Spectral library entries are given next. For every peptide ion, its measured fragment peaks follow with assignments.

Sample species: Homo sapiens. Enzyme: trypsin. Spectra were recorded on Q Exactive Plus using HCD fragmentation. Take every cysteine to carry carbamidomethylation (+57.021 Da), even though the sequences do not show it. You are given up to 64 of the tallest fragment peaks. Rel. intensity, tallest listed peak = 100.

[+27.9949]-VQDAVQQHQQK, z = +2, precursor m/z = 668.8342
100.076 12 a1
101.071 22 immonium Q
105.066 13
110.071 25 immonium H
128.071 19 b1
129.066 17
129.102 36 y1-H2O
130.086 16 y1-NH3
136.076 15
145.097 24
147.113 22 y1
175.119 14
181.061 7
199.071 8
216.098 31 internal-QD-CO
227.065 7
228.134 12 a2
238.118 9 b2-H2O
244.093 11 internal-QD
256.129 50 b2
257.160 7 y2-H2O
258.145 14 y2-NH3
266.124 11 internal-QH
275.171 8 y2
320.136 17
353.145 24 b3-H2O
354.127 12 b3-NH3
371.156 100 b3
376.175 6
377.155 7
385.218 14 y3-H2O
386.202 17 y3-NH3
394.183 14 internal-QQH
403.229 9 y3
407.228 14
421.182 8
422.185 18
424.182 11 b4-H2O
425.166 6 b4-NH3
442.193 55 b4
483.757 10 y8(2+)
505.208 8
522.242 6 internal-QQHQ
540.289 35 y4
541.270 14
605.295 8
633.284 6
650.233 15
650.349 7
651.324 18 y5-NH3
659.831 8 parent-H2O(2+)
686.348 19
725.433 7
762.360 7
778.397 14
779.380 29
796.405 31 y6
803.426 12
895.475 31 y7
966.512 19 y8
1006.521 8
1007.525 11
1081.536 23 y9
1120.611 9
Confidence: 90%